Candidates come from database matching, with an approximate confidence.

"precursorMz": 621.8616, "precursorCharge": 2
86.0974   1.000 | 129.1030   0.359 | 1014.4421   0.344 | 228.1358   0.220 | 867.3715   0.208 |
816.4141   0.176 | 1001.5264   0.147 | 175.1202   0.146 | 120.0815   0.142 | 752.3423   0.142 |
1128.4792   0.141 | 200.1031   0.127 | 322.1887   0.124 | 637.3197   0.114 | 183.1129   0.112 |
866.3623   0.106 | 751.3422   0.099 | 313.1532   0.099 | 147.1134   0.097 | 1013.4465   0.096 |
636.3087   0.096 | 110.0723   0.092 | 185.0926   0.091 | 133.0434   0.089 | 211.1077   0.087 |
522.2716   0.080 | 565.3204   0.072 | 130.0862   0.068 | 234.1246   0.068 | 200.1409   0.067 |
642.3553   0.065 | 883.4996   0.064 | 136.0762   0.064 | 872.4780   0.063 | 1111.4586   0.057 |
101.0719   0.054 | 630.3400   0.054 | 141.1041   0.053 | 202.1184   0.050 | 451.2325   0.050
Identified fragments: 175.1202 = y1, 872.4780 = y7, 1001.5264 = y8, 565.3204 = y9^2+, 86.0974 = immonium L/I
Match: LKEEIDLLNR
P(correct): 90%
Alternatives: -
Modified residues: none
Precursor error: +8.6 ppm
Matched intensity: 27%
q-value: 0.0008
Protein: PRKC apoptosis WT1 regulator protein (PAWR, Q96IZ0)
Residues: 303-312
Stretches of unproven order: E4-N9

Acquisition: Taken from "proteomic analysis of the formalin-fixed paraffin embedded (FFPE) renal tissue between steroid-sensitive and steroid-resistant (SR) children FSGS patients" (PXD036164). Material from Homo sapiens was analysed. Protein cleavage by trypsin. Tandem mass spectra were obtained on Q Exactive HF by means of HCD fragmentation.